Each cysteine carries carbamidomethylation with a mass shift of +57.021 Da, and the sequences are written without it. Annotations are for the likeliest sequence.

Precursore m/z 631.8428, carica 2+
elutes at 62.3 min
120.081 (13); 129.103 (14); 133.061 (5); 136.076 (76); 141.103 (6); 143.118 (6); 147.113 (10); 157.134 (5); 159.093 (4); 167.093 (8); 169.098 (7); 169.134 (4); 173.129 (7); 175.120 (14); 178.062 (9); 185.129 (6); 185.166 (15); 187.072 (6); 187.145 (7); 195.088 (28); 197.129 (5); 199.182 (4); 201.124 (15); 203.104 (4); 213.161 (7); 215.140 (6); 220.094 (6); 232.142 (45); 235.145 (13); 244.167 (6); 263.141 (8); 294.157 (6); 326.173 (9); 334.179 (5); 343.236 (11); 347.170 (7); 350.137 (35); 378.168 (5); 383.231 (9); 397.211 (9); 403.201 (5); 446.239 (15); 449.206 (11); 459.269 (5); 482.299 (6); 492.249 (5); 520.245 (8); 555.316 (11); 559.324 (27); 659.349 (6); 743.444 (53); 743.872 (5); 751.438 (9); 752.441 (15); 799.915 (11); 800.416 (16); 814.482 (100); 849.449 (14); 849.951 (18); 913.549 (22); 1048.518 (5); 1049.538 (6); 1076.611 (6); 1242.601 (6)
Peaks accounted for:
mz,ion
175.120,y1
232.142,y2
347.170,y3
446.239,y4
559.324,y5
743.444,y7
814.482,y8
913.549,y9
1076.611,y10
187.072,b2
350.137,b3
449.206,b4
520.245,b5
492.249,a5
157.134,int. AL-CO
185.129,int. AL
185.166,int. IV-CO
213.161,int. IV
235.145,int. YV-CO
263.141,int. YV
334.179,int. YVA
378.168,int. DYV
136.076,imm. Y
Candidate: ADYVALAIVDGR [confident, 99%]
PTMs: none; Chemical formula: C56H91N15O18; Error: +3.5 ppm; Matched intensity: 58%; Protein match: Agrin (AGRN, A0A6J2FEU5); Organism: Zalophus californianus; Order taken from the database: A1-D2, L6-A7

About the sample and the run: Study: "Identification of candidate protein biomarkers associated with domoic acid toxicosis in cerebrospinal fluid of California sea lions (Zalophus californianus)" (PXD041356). The sample was sourced from Zalophus californianus. The sample: material: cerebrospinal fluid; setting: stranded animals in rehabilitation, collected post-mortem. Proteolytic enzyme: trypsin. Source instrument: Orbitrap Fusion Lumos.